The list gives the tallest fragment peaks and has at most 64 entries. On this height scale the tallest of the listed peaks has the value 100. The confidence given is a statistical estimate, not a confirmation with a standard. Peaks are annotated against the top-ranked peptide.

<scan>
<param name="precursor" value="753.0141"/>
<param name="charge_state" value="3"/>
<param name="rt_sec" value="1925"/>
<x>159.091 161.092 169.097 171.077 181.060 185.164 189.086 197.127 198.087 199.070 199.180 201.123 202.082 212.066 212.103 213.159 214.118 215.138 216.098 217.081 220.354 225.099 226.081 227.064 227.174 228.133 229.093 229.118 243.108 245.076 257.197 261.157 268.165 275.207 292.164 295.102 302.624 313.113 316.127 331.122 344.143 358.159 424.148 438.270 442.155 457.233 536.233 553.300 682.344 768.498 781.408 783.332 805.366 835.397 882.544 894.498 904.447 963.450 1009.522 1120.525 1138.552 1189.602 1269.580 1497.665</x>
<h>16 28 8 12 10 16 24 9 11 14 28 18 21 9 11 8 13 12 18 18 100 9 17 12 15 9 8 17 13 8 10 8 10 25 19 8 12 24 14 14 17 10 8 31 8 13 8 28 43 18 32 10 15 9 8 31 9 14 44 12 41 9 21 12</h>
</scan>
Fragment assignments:
275.207: y2
438.270: y3
553.300: y4
682.344: y5
781.408: y6
894.498: y7
1009.522: y8
1138.552: y9
1269.580: y10
1497.665: y12
189.086: b2
257.197: y2-H2O
171.077: b2-H2O
161.092: a2
313.113: int(NSE-H2O)
331.122: int(NSE)
344.143: int(VED)
358.159: int(Q[Deamidated]DL)
536.233: int(EDYK)
Matches:
1. TSQNSELNNMQ[Deamidated]DLVEDYKK, probability 0.85
2. TSQNSELNN[Deamidated]MQDLVEDYKK, probability 0.05
3. TSQNSELN[Deamidated]NMQDLVEDYKK, probability 0.05
Same sequence; the site is what is uncertain.
PTMs: deamidation on Q11; Elemental formula: C93H149N25O38S; Protein match: Keratin, type II cytoskeletal 2 epidermal (KRT2, P35908)

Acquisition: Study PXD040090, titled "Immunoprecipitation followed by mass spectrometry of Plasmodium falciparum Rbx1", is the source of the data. The sample comes from Plasmodium falciparum 3D7. Parasite lysates (NP-40) immunoprecipitated with Myc-Trap beads; eluates stacked on SDS-PAGE, in-gel trypsin digestion; LC-MS/MS on Q Exactive HF with HCD fragmentation. Recorded for this sample: treatment: Myc-Trap immunoprecipitation; extract: anti-Myc immunoprecipitate eluate. The protease here was trypsin. Acquisition details: instrument Q Exactive HF, fragmentation HCD.